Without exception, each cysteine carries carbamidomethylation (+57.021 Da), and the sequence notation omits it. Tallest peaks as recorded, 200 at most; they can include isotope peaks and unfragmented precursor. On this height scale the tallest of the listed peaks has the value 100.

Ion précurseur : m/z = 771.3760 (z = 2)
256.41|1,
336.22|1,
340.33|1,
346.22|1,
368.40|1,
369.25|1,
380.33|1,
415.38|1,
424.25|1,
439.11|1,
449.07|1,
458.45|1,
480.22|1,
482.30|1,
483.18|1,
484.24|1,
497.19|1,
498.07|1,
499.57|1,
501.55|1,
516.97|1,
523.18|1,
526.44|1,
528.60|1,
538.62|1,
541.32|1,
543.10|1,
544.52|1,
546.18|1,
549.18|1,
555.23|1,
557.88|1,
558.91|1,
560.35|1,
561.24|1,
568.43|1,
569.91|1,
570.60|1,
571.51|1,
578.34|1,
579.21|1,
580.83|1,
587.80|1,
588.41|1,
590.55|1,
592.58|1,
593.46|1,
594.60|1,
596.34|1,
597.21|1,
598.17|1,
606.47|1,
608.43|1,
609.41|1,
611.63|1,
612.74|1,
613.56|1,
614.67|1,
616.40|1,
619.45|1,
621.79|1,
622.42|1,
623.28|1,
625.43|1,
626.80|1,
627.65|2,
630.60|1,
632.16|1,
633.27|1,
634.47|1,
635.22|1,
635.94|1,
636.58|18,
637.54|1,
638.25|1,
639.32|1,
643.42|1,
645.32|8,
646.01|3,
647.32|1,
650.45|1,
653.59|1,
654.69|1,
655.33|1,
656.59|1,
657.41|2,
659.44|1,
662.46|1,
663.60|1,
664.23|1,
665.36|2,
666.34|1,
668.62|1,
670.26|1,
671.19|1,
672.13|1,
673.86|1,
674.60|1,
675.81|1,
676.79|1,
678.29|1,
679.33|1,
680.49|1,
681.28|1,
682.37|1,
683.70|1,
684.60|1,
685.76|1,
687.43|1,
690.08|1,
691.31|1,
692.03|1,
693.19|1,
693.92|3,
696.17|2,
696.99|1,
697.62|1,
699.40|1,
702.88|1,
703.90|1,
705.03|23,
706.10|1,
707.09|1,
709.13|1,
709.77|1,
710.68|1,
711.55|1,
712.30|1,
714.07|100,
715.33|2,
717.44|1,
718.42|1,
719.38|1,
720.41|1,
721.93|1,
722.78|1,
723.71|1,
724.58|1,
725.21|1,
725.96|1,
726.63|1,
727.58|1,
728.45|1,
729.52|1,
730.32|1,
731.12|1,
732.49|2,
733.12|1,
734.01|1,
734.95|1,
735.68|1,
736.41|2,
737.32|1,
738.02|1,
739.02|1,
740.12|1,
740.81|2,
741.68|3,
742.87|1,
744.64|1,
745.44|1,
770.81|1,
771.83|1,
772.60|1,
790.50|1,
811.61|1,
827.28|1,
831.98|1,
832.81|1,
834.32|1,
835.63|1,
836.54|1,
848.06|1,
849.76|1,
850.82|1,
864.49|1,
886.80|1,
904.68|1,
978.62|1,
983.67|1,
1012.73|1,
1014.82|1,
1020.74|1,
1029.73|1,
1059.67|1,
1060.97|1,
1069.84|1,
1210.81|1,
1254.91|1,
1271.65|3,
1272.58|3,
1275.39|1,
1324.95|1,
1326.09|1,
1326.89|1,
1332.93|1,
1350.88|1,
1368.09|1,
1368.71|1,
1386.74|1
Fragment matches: y13++ at 714.07, b12 at 1271.65, b12++ at 636.58, b13++ +D at 693.92, y13-H2O++ at 705.03, b12 isotope at 1272.58
Assignment: DPRNPKAGKYGSDH
ID confidence: fairly confident
Alternative assignments: nothing close
PTMs: none
Measured neutral mass: 1540.737 Da
Order taken from the database: P2-S12

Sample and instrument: The sample is from Schizosaccharomyces pombe OY26. Sample details: strain: oy26; material: whole cell lysate; extract: in-gel digest with AspN. Proteolysis was carried out with Asp-N. MS/MS on LTQ Orbitrap Elite, fragmentation by CID. Fragment m/z values are accurate only to about 0.5.